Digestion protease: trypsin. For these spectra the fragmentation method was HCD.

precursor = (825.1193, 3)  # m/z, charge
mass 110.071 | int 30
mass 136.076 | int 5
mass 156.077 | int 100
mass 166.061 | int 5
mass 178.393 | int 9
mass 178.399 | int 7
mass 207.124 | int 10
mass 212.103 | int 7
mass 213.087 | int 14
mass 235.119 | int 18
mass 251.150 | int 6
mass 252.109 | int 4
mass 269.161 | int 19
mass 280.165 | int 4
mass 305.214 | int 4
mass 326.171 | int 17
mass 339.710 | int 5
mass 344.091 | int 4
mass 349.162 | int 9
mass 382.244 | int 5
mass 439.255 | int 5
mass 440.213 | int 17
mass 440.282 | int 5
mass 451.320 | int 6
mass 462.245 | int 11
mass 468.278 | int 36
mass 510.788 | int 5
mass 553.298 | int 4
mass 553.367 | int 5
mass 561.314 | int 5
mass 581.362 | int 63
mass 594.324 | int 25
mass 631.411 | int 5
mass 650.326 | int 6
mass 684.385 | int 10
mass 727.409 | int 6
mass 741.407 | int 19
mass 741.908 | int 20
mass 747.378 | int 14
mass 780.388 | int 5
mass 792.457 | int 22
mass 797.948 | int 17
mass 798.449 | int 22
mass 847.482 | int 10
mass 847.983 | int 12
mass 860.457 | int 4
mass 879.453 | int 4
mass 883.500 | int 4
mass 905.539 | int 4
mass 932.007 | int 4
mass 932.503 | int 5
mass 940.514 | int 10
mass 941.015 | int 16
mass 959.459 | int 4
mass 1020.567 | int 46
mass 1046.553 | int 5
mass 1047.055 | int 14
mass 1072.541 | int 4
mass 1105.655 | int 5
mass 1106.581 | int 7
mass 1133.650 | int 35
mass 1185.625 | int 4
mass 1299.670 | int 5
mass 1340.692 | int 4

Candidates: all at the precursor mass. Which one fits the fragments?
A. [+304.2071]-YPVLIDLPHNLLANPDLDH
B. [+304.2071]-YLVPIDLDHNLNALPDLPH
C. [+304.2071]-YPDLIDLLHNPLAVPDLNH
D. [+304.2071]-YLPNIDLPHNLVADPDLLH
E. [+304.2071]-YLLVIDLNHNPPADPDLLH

Select D ([+304.2071]-YLPNIDLPHNLVADPDLLH).

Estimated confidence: 99%
Ions assigned: 156.077: y(1), 269.161: y(2), 382.244: y(3), 594.324: y(5), 780.388: y(7), 879.453: y(8), 1106.581: y(10), 1340.692: y(12), 468.278: b(1), 581.362: b(2), 792.457: b(4), 905.539: b(5), 1020.567: b(6), 1133.650: b(7), 684.385: b(9)²⁺, 741.407: b(10)²⁺, 797.948: b(11)²⁺, 847.482: b(12)²⁺, 940.514: b(14)²⁺, 1046.553: b(16)²⁺, 251.150: y(2)-H2O, 932.007: b(14)-NH3²⁺, 440.282: a(1), 553.367: a(2), 1105.655: a(7), 207.124: int PH-CO, 212.103: int PN, 213.087: int DP, 235.119: int PH, 252.109: int HN, 326.171: int DLP, 349.162: int PHN, 439.255: int IDLP, 440.213: int PNID, 462.245: int LPHN, 553.298: int PNIDL, 561.314: int PHNLV, 110.071: imm H, 136.076: imm Y, 305.214: whole tag, 741.908: b(10)²⁺ iso1, 798.449: b(11)²⁺ iso1, 847.983: b(12)²⁺ iso1, 932.503: b(14)-NH3²⁺ iso1, 941.015: b(14)²⁺ iso1